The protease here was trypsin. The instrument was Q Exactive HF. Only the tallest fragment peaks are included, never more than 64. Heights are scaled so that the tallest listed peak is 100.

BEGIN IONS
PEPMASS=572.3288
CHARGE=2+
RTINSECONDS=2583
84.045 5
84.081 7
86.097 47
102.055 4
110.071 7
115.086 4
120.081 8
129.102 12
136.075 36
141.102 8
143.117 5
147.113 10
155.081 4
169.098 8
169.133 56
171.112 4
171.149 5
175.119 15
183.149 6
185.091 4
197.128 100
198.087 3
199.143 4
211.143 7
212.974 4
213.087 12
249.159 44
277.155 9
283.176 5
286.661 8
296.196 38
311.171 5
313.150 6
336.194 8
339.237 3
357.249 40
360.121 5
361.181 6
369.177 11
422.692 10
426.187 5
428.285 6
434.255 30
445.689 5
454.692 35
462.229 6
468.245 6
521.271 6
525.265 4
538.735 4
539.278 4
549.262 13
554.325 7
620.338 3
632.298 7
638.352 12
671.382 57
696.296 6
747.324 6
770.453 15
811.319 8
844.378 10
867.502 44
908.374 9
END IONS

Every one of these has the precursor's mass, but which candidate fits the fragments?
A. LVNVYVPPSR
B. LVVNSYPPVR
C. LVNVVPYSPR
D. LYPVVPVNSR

D; LYPVVPVNSR. Matched ions (b and y): 1 for A, 1 for B, 1 for C and 8 for D.

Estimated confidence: near certain, 98%
Explained peaks:
175.119	y1 +R
286.661	y5(2+)
671.382	y6 +V
336.194	y6(2+)
770.453	y7 +V
867.502	y8 +P
434.255	y8(2+)
277.155	b2 +LY
249.159	a2
296.196	int PVV
311.171	int PVN
86.097	imm(L/I)
136.075	imm(Y)